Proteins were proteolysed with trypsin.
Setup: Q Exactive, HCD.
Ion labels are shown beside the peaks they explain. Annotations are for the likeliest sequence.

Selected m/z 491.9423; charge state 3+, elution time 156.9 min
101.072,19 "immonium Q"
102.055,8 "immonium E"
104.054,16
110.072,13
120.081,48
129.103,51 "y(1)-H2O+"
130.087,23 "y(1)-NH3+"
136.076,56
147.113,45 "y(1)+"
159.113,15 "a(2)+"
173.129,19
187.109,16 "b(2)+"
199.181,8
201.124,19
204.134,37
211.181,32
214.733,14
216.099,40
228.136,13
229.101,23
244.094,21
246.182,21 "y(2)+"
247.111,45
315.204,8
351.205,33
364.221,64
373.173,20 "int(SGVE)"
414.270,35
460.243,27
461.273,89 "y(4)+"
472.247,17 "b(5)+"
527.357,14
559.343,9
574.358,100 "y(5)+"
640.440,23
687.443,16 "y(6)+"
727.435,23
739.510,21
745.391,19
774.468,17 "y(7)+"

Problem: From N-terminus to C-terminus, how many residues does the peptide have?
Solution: 14 residues long.

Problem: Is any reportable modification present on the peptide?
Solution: No, none.

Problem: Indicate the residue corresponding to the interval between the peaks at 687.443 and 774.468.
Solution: Difference 87.025, in line with serine (S) (residue mass 87.032).

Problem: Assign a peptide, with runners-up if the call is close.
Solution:
- VSGVELDSLISQVK 99%